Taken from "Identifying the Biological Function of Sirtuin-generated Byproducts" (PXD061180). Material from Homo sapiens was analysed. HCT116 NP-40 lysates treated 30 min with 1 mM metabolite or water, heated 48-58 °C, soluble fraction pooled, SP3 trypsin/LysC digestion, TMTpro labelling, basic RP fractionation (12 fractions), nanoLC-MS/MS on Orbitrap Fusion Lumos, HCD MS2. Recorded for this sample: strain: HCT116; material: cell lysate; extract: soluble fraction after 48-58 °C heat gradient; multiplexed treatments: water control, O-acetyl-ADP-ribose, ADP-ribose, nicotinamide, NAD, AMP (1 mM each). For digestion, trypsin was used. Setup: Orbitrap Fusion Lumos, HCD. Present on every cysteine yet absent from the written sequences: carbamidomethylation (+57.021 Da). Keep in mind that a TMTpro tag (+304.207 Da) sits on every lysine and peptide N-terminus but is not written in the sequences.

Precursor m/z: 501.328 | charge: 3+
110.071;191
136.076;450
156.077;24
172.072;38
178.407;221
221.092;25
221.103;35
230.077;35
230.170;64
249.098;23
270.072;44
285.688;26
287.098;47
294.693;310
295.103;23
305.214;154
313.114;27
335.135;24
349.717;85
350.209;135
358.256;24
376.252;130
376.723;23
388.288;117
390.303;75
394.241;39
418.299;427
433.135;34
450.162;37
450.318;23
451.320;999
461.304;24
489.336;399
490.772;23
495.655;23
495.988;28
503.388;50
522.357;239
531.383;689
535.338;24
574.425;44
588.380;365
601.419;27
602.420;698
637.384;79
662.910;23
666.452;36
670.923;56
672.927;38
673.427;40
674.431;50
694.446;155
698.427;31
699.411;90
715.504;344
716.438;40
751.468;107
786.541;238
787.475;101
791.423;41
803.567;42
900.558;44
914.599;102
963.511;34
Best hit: ALLLAQHK
Estimated probability: 0.75
Alternative assignments: anything else (prob. 0.25)
Precursor neutral mass: 1500.962 Da
Annotated peaks: [(110.071, "H immonium"), (294.693, "y2 2+"), (305.214, "intact tag"), (350.209, "y3-NH3 2+"), (376.252, "b1"), (394.241, "y4 2+"), (451.320, "y1"), (489.336, "b2"), (495.655, "precursor-NH3 3+"), (495.988, "precursor-NH3 3+ M+1"), (574.425, "a3"), (588.380, "y2"), (602.420, "b3"), (698.427, "y3-H2O"), (699.411, "y3-NH3"), (715.504, "b4"), (716.438, "y3"), (786.541, "b5"), (787.475, "y4"), (900.558, "y5"), (914.599, "b6")]